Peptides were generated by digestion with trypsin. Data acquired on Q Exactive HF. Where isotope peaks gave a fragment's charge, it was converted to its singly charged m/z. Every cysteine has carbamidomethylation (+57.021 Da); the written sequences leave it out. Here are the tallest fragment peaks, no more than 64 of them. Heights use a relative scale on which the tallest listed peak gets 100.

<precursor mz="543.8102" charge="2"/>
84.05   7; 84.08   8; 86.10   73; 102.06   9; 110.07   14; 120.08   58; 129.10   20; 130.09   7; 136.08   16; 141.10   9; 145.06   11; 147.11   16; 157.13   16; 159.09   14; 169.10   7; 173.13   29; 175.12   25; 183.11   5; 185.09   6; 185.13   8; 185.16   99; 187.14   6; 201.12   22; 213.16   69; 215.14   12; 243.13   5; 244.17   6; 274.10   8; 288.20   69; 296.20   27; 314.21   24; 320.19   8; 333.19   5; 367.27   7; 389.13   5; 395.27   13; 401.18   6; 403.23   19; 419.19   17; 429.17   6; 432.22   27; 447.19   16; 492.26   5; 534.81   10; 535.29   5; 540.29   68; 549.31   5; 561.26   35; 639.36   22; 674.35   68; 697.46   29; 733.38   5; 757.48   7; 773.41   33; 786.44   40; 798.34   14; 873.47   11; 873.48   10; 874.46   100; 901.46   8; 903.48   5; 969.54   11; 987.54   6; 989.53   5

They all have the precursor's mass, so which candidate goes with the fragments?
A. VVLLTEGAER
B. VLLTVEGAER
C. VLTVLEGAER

C fits best. b and y ions matched to peaks: 4 for A, 6 for B and 9 for C.

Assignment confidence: secure
Annotated peaks: 874.46: y8, 185.16: a2, 86.10: imm. L/I, 213.16: b2, 674.35: y6, 561.26: y5, 773.41: y7, 173.13: int(TV-28), 296.20: b3-18, 432.22: y4, 175.12: y1, 314.21: b3, 201.12: int(TV), 395.27: b4-18, 215.14: int(LT), 969.54: y9-18, 534.81: p-18^2, 102.06: imm. E, 84.05: imm. E-18, 987.54: y9, 187.14: int(LT-28), 183.11: int(TV-18), 243.13: int(LE), 535.29: p-17^2